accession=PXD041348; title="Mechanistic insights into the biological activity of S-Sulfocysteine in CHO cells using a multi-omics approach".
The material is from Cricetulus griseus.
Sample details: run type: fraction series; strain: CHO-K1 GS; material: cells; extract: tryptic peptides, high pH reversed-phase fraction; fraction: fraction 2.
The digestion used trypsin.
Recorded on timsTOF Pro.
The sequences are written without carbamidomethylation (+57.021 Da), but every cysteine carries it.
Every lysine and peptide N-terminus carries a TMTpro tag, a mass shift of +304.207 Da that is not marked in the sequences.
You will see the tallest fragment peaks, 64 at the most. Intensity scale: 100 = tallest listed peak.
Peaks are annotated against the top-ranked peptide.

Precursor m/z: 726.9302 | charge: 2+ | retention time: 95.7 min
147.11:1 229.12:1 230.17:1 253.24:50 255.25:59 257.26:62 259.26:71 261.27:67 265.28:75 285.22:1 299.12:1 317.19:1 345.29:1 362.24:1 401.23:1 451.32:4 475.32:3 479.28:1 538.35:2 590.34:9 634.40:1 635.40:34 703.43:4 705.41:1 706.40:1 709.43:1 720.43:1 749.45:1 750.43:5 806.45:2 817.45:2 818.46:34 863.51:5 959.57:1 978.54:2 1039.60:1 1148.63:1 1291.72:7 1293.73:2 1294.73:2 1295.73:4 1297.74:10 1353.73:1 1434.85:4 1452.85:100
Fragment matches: y1 +K 451.32 | y2 +S 538.35 | y3 +P 635.40 | y4 +D 750.43 | y5 +L 863.51 | y6 +D 978.54 | b1 +G 362.24 | b2 +L 475.32 | b3 +D 590.34 | b4 +L 703.43 | b5 +D 818.46 | p 1452.85
Putative IDs:
* GLDLDPSK	99%
Modified residues: only the fixed ones
Formula: C52[13C]14H111N11[15N]4O20
Monoisotopic mass: 1451.8481 Da
Bonds covered: 7 of 7
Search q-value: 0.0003
Measured neutral mass: 1451.846 Da
Order not fixed by the main ion series: none